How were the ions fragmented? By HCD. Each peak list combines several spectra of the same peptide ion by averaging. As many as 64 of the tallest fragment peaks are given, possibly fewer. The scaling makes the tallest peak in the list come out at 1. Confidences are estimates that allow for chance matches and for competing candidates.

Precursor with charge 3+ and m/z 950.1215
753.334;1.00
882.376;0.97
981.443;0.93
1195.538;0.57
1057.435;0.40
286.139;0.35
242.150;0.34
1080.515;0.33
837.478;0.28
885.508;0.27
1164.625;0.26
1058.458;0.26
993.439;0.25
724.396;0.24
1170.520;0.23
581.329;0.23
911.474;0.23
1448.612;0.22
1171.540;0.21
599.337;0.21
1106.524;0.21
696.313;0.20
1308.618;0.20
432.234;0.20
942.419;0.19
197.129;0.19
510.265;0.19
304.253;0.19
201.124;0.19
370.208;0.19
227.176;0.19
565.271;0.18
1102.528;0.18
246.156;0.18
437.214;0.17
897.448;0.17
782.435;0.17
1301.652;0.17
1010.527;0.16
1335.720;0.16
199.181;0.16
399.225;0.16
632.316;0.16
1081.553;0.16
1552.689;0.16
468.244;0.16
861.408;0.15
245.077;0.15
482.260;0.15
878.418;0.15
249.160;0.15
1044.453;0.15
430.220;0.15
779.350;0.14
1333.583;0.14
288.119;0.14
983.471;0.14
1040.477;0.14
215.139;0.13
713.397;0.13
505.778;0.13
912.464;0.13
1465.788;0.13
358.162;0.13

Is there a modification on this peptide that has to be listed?
Yes, list oxidation on M19.

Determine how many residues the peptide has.
24 residues.

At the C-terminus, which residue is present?
Arginine, R.

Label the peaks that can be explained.
1057.435 -> y8, 242.150 -> b2, 993.439 -> y8-CH4SO, 1170.520 -> y9, 911.474 -> b8, 1448.612 -> y11, 1171.540 -> y9 13C, 1106.524 -> y9-CH4SO, 432.234 -> y3, 942.419 -> y7, 370.208 -> b3, 246.156 -> y2, 782.435 -> b7, 399.225 -> int VEVA, 632.316 -> y5, 878.418 -> y7-CH4SO, 779.350 -> y6, 1333.583 -> y10, 288.119 -> int TAD, 912.464 -> b8 13C, 358.162 -> int EVE

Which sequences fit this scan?
IQQLAEVEVAFTADYIDYM[Oxidation]AEWAR
Certainty: secure